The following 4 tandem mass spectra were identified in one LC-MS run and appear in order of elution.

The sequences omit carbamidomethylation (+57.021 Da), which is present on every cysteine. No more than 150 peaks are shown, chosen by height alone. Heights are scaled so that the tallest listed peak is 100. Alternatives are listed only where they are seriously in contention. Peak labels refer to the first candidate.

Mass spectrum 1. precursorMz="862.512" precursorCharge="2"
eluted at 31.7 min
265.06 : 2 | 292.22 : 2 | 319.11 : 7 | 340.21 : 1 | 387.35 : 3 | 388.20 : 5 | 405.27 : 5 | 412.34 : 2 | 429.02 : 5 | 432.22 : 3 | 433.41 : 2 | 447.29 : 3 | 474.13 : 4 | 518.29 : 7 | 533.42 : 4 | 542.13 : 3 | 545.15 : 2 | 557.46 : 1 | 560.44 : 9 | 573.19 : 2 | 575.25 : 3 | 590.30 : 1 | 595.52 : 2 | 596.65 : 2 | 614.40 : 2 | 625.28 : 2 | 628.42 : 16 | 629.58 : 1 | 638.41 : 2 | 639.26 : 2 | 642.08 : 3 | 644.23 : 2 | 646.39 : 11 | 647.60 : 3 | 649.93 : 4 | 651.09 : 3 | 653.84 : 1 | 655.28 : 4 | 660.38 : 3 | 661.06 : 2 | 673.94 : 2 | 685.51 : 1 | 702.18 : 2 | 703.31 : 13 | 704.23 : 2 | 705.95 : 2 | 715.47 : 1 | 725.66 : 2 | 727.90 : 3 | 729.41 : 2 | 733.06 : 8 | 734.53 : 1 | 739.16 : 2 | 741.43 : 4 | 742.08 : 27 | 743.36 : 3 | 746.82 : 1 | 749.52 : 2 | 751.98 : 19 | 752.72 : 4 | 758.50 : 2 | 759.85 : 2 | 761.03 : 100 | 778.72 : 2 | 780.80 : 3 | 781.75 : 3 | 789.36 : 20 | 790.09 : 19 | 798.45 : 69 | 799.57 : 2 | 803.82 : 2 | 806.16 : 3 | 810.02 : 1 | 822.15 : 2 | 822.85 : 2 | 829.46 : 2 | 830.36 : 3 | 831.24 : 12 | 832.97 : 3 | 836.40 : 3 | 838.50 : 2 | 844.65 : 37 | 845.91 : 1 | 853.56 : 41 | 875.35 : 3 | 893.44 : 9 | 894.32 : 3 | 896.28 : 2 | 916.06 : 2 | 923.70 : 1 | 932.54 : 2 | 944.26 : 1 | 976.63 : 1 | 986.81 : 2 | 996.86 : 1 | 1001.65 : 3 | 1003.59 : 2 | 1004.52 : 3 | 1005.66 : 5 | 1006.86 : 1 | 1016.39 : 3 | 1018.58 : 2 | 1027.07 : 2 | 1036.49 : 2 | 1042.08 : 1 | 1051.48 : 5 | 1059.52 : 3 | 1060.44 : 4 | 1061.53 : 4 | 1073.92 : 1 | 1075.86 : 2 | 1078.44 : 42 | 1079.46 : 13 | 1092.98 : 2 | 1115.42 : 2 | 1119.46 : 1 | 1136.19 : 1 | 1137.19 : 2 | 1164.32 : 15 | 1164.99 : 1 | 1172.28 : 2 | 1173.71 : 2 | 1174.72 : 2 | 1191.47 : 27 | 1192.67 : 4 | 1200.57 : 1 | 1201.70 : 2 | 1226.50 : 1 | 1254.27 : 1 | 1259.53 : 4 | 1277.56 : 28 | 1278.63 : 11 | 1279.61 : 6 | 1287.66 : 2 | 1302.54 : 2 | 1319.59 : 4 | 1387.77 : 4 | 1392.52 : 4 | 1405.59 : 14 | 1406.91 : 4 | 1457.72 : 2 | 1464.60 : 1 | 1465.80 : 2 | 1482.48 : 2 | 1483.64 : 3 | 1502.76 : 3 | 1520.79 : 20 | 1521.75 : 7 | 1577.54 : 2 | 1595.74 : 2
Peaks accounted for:
761.03: b13^2+
798.45: y14^2+
1078.44: y10
853.56: parent-H2O^2+
1277.56: b11
742.08: y13^2+
1191.47: y11
789.36: b14^2+ or y14-H2O^2+
1520.79: b13
751.98: b13-H2O^2+
628.42: b5-H2O
1164.32: b10
1405.59: b12
1079.46: y10 isotope
703.31: b6
831.24: b7
646.39: b5
1278.63: b11 isotope
893.44: y8
560.44: y5
733.06: y13-H2O^2+
319.11: y3
1521.75: b13 isotope
429.02: y4-H2O
1051.48: b9
405.27: b3
388.20: b3-NH3
1192.67: y11 isotope
1319.59: y12
1060.44: y10-H2O
655.28: y6-H2O
1259.53: b11-H2O
1387.77: b12-H2O
1502.76: b13-H2O
836.40: y7
875.35: y8-H2O
894.32: y8 isotope
542.13: y5-H2O
1595.74: y14
704.23: b6 isotope
629.58: b5-H2O isotope
Hits:
1. KIYKIGQGYLIKDGK - very high, 99%
Monoisotopic mass: 1723.0032 Da
Backbone bonds with an ion: 13 of 14
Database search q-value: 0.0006
Organism: Homo sapiens

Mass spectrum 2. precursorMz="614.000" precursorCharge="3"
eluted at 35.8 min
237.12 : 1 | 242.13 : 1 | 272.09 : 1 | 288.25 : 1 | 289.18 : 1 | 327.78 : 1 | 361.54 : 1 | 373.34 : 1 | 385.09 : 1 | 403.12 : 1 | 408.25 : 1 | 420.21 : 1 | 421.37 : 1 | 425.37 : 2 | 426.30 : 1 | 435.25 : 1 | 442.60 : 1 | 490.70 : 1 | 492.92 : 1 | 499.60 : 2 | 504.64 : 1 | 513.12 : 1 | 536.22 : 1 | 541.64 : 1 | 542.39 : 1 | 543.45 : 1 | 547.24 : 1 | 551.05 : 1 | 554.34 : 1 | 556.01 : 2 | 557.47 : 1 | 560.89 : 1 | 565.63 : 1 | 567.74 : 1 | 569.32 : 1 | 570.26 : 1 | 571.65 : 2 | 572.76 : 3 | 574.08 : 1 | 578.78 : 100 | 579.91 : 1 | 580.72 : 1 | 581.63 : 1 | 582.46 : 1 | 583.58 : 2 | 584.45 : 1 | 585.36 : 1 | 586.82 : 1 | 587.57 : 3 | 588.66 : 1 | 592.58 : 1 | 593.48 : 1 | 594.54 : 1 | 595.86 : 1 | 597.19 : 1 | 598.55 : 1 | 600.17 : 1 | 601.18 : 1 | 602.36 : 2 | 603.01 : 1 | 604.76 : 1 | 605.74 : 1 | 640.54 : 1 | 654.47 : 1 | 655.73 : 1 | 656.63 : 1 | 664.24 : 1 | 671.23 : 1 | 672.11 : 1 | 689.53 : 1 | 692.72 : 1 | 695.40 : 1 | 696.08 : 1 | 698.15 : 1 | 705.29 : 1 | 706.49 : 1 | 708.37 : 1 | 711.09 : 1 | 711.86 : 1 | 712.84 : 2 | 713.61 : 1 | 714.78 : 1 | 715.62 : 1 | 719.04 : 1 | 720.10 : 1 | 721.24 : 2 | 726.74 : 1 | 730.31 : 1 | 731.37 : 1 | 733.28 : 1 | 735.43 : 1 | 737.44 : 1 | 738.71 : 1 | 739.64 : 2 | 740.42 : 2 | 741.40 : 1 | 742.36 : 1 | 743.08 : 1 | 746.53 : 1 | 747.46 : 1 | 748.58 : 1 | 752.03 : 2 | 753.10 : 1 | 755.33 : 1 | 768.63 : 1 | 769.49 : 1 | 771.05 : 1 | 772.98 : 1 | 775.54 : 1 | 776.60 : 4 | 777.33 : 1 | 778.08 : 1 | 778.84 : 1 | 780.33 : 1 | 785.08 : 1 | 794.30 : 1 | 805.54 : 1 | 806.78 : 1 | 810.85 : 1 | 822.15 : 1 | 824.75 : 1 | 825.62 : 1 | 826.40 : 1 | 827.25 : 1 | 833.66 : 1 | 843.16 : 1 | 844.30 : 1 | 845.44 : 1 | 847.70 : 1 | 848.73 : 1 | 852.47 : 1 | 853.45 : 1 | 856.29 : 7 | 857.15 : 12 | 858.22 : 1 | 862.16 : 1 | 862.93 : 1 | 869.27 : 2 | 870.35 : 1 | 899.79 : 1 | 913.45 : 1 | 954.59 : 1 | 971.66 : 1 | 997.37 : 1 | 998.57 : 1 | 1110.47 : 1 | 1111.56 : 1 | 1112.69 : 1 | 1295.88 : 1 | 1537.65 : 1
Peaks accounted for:
856.29: y14^2+
776.60: y13^2+
740.42: y6
869.27: y7
870.35: y7 isotope
741.40: y6 isotope
Hits:
1. KCIQSILKEEGEHIR - high, 90%
Monoisotopic mass: 1838.9673 Da
Backbone bonds with an ion: 4 of 14
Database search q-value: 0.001
Organism: Homo sapiens

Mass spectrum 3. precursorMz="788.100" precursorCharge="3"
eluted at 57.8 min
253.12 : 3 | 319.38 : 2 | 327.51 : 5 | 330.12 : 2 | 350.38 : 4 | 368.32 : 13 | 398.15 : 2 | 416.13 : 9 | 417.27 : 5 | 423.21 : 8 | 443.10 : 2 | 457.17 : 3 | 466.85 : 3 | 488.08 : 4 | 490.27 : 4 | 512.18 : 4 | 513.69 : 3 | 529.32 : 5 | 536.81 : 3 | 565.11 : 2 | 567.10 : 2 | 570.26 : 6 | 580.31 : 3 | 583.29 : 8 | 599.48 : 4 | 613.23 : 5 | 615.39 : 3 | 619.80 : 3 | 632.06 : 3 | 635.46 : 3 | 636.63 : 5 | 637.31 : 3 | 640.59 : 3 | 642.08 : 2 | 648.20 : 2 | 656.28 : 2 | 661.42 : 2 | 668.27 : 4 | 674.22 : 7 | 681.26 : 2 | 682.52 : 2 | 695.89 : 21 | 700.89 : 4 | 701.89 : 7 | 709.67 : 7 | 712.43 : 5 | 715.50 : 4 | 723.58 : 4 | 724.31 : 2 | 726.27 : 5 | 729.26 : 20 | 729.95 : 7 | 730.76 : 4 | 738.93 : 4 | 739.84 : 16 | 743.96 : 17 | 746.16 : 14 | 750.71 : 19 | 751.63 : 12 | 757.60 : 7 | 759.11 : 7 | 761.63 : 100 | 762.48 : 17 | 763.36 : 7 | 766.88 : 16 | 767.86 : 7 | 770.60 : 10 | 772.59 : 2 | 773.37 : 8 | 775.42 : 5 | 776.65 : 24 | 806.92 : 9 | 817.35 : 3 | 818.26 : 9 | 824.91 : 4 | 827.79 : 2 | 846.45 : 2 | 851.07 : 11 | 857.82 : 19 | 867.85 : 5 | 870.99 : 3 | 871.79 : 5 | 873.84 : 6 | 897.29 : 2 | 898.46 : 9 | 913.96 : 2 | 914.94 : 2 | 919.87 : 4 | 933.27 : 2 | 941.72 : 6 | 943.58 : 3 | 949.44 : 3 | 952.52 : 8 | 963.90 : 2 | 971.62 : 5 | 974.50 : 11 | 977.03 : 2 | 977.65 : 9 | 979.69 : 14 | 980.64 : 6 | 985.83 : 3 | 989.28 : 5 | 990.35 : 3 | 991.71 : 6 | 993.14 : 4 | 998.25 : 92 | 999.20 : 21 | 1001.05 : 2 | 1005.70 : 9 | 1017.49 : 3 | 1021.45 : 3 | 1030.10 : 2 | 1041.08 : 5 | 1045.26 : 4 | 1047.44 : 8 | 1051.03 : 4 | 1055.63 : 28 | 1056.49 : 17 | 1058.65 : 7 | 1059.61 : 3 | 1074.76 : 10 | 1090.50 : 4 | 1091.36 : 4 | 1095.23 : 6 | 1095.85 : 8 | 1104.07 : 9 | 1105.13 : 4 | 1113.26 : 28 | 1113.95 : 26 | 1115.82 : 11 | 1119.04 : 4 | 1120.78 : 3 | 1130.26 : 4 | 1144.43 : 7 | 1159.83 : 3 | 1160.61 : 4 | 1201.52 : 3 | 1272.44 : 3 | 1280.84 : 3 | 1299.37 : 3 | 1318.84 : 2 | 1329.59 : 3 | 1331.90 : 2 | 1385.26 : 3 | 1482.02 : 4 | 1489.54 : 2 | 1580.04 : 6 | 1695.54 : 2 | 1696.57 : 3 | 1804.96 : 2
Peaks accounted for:
998.25: y19^2+
1055.63: y20^2+
1113.26: y21^2+
857.82: y7 or y16^2+
750.71: y14^2+ or b7
368.32: b3
1005.70: a10
1058.65: y9
971.62: y8
1059.61: y9 isotope
1159.83: y10
Hits:
1. HDDPALTLVAGLTSNKPTDKLR - very high, 99%
Monoisotopic mass: 2361.2652 Da
Backbone bonds with an ion: 6 of 21
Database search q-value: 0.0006
Organism: Homo sapiens

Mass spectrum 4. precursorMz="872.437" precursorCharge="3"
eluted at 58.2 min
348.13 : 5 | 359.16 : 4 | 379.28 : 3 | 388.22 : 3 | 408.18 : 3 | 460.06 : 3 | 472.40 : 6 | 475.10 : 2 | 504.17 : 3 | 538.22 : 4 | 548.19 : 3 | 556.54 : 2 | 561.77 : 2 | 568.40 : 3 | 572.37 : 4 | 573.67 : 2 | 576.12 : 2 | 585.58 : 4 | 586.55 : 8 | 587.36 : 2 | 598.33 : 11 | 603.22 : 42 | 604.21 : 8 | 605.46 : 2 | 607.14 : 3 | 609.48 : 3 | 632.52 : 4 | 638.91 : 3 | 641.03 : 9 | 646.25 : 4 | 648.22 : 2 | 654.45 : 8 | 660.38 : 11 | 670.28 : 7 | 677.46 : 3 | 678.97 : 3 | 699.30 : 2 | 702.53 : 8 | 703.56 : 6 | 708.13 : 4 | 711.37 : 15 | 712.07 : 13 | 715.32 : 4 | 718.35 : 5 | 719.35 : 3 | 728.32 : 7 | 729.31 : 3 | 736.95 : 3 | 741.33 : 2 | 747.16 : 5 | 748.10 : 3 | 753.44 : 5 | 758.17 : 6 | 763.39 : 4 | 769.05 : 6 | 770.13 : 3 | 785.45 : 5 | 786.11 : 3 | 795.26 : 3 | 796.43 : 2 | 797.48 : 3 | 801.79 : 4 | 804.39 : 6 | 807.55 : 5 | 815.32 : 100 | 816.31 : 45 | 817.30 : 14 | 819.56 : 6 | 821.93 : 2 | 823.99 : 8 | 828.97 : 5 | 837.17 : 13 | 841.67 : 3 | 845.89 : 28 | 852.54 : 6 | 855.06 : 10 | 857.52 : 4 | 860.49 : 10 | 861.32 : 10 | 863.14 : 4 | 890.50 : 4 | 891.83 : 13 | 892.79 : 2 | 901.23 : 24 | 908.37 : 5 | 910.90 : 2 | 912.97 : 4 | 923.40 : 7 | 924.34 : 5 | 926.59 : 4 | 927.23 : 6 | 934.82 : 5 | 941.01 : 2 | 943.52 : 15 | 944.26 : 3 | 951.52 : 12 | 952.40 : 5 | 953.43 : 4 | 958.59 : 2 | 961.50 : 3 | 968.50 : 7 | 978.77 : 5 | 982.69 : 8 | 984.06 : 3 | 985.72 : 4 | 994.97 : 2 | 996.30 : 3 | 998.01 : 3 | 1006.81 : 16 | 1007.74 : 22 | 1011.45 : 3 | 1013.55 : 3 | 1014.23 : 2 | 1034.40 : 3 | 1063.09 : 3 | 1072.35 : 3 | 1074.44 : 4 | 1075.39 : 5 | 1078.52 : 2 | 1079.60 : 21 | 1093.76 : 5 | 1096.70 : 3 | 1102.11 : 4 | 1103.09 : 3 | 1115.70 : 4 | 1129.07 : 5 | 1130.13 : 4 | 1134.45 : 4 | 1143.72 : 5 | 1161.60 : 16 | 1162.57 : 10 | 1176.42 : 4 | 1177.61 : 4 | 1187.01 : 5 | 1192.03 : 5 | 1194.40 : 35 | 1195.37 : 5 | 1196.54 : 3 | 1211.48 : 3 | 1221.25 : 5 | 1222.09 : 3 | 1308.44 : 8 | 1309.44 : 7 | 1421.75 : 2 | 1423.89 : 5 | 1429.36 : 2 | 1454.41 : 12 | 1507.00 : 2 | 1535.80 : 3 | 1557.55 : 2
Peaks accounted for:
815.32: y7
816.31: y7 isotope
603.22: y5
1194.40: b11
901.23: b16^2+
1079.60: b10
1161.60: y10
1006.81: b18^2+
943.52: y8
711.37: y12^2+
837.17: b15^2+
951.52: b9
660.38: b6
1162.57: y10 isotope
604.21: y5 isotope
654.45: b12^2+
823.99: y14-H2O^2+
804.39: b8
952.40: b9 isotope
1195.37: b11 isotope
718.35: y6
359.16: b3
388.22: y3
1421.75: y12
Hits:
1. SRDTSLSGFKDLFSMKPDQSNVR - very high, 99%
Monoisotopic mass: 2614.2809 Da
Backbone bonds with an ion: 13 of 22
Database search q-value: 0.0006
Organism: Homo sapiens

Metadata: Derived from Homo sapiens. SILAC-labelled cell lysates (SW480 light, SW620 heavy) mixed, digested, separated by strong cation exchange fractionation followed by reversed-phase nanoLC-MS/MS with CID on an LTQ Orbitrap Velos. The sample: material: cultured cells; health: colorectal cancer; mixed cell lines: SW480 (non-metastatic) and SW620 (metastatic). Digestion was done with trypsin. The mass spectrometer used for acquisition was LTQ Orbitrap Velos. The fragment scans are low resolution (about ±0.5 m/z).